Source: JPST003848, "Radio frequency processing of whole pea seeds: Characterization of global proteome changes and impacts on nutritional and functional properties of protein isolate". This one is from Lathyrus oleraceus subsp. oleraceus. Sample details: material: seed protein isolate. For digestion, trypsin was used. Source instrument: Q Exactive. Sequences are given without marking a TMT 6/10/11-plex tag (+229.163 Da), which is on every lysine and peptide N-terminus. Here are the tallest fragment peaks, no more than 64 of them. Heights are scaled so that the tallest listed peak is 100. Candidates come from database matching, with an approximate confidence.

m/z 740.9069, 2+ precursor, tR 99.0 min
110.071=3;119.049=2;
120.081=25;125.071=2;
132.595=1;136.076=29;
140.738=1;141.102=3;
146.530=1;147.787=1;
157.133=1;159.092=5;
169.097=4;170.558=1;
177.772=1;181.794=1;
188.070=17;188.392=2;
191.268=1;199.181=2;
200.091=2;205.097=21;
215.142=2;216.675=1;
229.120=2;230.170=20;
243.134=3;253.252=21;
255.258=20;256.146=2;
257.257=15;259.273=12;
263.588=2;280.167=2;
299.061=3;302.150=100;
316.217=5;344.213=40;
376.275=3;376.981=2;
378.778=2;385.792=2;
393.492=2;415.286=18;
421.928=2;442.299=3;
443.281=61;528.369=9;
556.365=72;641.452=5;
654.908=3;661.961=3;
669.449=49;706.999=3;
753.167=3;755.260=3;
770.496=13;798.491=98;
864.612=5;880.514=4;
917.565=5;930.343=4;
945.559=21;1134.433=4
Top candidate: NVLLEFYAPW (prob. 99%)
Calculated monoisotopic mass: 1479.7965 Da; Matched intensity: 78%; Cleavages seen: 8 of 9; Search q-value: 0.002; Precursor neutral mass: 1479.799 Da; Peptide ends: one end was not made by the enzyme
Annotation:
  302.15 y2
  798.49 b5
  556.37 b3
  443.28 b2
  669.45 b4
  344.21 b1
  136.08 Imm-Y
  120.08 Imm-F
  205.10 y1
  945.56 b6
  230.17 intact tag
  415.29 a2
  770.50 a5
  528.37 a3
  641.45 a4
  316.22 a1
  917.57 a6
  159.09 Imm-W
  169.10 AP internal
  141.10 AP-CO internal
  243.13 LE internal